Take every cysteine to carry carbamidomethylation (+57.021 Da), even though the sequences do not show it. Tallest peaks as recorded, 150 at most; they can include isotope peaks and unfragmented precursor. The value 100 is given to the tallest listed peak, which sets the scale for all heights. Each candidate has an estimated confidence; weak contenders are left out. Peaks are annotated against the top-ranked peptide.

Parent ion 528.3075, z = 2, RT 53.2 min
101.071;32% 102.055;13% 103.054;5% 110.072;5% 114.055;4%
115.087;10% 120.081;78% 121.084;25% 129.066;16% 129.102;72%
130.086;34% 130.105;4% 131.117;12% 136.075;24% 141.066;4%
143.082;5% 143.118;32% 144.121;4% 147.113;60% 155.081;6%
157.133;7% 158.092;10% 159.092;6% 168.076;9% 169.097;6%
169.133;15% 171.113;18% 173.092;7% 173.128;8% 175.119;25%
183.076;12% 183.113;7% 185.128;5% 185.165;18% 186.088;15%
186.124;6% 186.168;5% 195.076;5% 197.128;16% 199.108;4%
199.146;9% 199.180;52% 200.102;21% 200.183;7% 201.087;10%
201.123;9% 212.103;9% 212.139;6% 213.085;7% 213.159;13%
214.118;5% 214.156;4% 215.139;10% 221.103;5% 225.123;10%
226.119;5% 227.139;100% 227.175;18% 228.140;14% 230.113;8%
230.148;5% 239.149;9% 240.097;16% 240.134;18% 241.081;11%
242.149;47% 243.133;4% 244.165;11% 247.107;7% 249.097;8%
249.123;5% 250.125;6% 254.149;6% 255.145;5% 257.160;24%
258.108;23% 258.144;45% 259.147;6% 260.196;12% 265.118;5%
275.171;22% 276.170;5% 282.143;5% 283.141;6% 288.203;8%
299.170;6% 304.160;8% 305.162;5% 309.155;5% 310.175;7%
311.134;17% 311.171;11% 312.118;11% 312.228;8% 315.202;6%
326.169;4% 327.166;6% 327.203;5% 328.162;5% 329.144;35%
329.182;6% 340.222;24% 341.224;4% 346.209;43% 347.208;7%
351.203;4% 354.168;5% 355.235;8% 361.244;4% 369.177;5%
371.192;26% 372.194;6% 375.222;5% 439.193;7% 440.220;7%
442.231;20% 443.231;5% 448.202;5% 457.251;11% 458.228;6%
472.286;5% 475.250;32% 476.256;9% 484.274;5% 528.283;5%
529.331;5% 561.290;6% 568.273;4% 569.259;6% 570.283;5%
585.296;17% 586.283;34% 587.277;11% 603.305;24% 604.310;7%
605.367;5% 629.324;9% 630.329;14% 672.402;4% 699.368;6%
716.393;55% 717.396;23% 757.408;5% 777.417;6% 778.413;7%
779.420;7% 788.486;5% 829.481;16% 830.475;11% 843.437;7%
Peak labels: 147.113 = y(1), 275.171 = y(2), 346.209 = y(3), 475.250 = y(4), 603.305 = y(5), 716.393 = y(6), 829.481 = y(7), 114.055 = b(1), 227.139 = b(2), 340.222 = b(3), 129.102 = y(1)-H2O, 130.086 = y(1)-NH3, 257.160 = y(2)-H2O, 258.144 = y(2)-NH3, 329.182 = y(3)-NH3, 458.228 = y(4)-NH3, 585.296 = y(5)-H2O, 586.283 = y(5)-NH3, 699.368 = y(6)-NH3, 199.146 = a(2), 312.228 = a(3), 311.134 = int(QEA-H2O), 329.144 = int(QEA), 355.235 = int(ILQ), 371.192 = int(LQE), 442.231 = int(LQEA), 484.274 = int(ILQE), 101.071 = imm(Q), 102.055 = imm(E), 130.105 = y(1)-H2O isotope, 228.140 = b(2) isotope, 259.147 = y(2)-NH3 isotope, 341.224 = b(3) isotope, 347.208 = y(3) isotope, 372.194 = int(LQE) isotope, 443.231 = int(LQEA) isotope, 476.256 = y(4) isotope, 604.310 = y(5) isotope, 717.396 = y(6) isotope
Putative peptide: (ac)-AIILQEAQK
Estimated probability: 0.99
Not ruled out: none
Error: -1.7 ppm; Intensity explained: 44%; Backbone bonds with an ion: 8 of 8; Protein's organism: Drosophila melanogaster; Observed mass: 1054.600 Da

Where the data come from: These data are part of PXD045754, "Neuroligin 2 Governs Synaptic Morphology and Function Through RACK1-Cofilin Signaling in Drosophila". Organism: Drosophila melanogaster. Experimental condition: extract: affinity pull-down. Protease for the digest: trypsin. Mass spectrometer Q Exactive, fragmentation HCD.